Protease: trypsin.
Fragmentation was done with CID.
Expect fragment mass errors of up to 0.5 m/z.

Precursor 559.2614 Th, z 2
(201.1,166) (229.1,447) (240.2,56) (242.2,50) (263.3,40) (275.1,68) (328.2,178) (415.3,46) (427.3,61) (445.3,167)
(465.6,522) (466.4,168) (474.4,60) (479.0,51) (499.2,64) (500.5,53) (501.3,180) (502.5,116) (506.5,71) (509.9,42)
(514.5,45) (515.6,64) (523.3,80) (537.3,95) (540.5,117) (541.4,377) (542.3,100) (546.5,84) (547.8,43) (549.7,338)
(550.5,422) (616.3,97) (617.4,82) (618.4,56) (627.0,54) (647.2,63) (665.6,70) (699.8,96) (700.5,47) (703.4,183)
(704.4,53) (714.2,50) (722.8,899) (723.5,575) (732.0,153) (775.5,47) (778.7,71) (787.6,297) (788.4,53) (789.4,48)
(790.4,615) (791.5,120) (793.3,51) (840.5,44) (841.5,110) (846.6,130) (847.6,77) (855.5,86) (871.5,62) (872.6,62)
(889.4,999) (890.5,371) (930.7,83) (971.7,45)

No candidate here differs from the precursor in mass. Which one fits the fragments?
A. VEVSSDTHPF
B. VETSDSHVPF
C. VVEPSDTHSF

Best fit: A
Matched b and y ion counts: 14 for A, 8 for B and 4 for C.

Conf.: 99%
Fragment annotation: y2 (263.3) | y4 (501.3) | y5 (616.3) | y6 (703.4) | y7 (790.4) | y8 (889.4) | y8^2 (445.3) | y9^2 (509.9) | b2 (229.1) | b3 (328.2) | b4 (415.3) | b6 (617.4) | b8 (855.5) | y8-18 (871.5) | b7-18 (700.5) | a2 (201.1) | precursor-18^2 (550.5) | y6 isotope (704.4) | y7 isotope (791.5) | y8 isotope (890.5)